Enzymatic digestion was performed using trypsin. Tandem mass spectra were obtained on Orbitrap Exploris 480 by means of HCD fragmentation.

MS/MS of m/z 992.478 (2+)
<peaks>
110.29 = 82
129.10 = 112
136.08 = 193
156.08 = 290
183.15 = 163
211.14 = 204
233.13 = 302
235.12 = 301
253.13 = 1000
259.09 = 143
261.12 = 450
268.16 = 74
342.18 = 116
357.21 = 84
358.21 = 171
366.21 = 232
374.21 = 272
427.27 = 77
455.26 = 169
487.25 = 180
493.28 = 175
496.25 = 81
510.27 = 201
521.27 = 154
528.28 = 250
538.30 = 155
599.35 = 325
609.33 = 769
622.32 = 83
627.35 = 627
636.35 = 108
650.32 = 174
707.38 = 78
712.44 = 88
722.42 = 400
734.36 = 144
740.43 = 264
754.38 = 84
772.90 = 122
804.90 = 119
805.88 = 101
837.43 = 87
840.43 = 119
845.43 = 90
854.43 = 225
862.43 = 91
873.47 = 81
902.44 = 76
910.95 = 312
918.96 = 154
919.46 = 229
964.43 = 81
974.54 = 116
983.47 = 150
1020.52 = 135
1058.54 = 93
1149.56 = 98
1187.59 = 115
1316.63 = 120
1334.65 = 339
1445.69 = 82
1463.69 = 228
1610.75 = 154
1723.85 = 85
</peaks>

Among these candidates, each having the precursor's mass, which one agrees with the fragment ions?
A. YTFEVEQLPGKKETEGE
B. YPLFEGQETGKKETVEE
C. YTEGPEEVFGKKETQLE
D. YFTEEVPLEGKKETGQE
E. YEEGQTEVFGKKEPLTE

(B)

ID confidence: high, 99%
Assigned peaks: 734.36 [y6], 919.46 [y8], 1020.52 [y9], 1149.56 [y10], 1334.65 [y12], 1463.69 [y13], 1610.75 [y14], 805.88 [y14++], 1723.85 [y15], 910.95 [y16++], 261.12 [b2], 374.21 [b3], 521.27 [b4], 650.32 [b5], 754.38 [b13++], 804.90 [b14++], 854.43 [b15++], 918.96 [b16++], 259.09 [y2-H2O], 845.43 [y7-NH3], 902.44 [y8-NH3], 1316.63 [y12-H2O], 1445.69 [y13-H2O], 233.13 [a2], 493.28 [a4], 622.32 [a5], 983.47 [parent-H2O++], 358.21 [internal PLF], 487.25 [internal PLFE], 136.08 [imm. Y]